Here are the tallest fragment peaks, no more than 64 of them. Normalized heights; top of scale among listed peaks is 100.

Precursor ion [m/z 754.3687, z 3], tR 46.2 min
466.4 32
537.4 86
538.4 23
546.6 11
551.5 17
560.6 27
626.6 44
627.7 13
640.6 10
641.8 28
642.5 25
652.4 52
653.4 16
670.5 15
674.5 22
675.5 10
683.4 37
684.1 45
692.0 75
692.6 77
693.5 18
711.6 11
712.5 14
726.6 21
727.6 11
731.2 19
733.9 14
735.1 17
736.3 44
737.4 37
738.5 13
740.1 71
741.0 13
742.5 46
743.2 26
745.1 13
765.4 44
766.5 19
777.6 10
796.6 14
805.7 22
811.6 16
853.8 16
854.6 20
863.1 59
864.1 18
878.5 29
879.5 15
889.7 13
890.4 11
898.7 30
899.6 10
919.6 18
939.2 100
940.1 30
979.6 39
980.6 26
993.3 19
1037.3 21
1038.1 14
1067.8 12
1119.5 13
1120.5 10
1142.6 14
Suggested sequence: EFFTDRWHYTIIDAPGHR
Estimated confidence: near certain, 99%
Formula: C105H145N29O28
Error: +1.3 ppm
Matched intensity: 48%
Bond coverage: 11 of 17
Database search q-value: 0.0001
Matched peaks:
mz,ion
466.4,y4
537.4,y5
538.4,y5 M+1
640.6,y11²⁺
641.8,b9²⁺
652.4,y6
653.4,y6 M+1
683.4,b10-H2O²⁺
692.6,b10²⁺
740.1,b11-H2O²⁺
765.4,y7
766.5,y7 M+1
805.7,b12²⁺
811.6,y13²⁺
863.1,b13²⁺
878.5,y8
879.5,y8 M+1
889.7,b14-H2O²⁺
898.7,b14²⁺
919.6,y15²⁺
979.6,y9
980.6,y9 M+1
993.3,y16²⁺
1119.5,b8
1120.5,b8 M+1
1142.6,y10

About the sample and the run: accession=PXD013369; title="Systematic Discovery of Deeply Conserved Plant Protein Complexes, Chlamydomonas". Derived from Chlamydomonas reinhardtii. Conditions of this sample: run type: fraction series; material: whole cells; fraction: 50. Digestion was done with trypsin. Fragmentation | CID. Fragment tolerance: 0.5 m/z.